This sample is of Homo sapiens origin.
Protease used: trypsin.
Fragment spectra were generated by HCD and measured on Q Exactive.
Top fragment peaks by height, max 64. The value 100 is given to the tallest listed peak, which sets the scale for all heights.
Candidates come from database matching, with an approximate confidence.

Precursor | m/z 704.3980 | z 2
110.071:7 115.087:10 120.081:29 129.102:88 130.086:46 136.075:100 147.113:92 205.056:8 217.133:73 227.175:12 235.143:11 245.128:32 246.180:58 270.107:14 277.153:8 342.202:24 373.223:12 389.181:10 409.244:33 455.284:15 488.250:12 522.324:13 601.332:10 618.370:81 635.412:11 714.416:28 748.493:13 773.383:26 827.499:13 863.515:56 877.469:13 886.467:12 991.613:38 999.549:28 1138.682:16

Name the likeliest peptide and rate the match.
GDPFKDIILYVK (prob. 0.99)

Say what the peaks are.
147.113 is y(1) +K, 246.180 is y(2) +V, 409.244 is y(3) +Y, 522.324 is y(4) +L, 635.412 is y(5) +I, 748.493 is y(6) +I, 863.515 is y(7) +D, 991.613 is y(8) +K, 1138.682 is y(9) +F, 618.370 is y(10) 2+ +P, 270.107 is b(3) +GDP, 773.383 is b(7), 886.467 is b(8) +I, 999.549 is b(9) +L, 129.102 is y(1)-H2O, 130.086 is y(1)-NH3, 217.133 is int. PF-CO, 227.175 is int. II, 245.128 is int. PF, 277.153 is int. LY, 342.202 is int. DII, 373.223 is int. PFK, 455.284 is int. DIIL, 488.250 is int. DPFK, 601.332 is int. PFKDI, 714.416 is int. PFKDII, 120.081 is imm(F), 136.075 is imm(Y)

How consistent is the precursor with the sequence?
Since the calculated m/z is 704.3978, the error works out to +0.4 ppm.

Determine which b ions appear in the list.
b3, b7, b8 and b9.

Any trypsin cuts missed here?
1 missed, following K5.

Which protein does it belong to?
eIF5-mimic protein 2 (BZW1, Q7L1Q6), residues 268 to 279.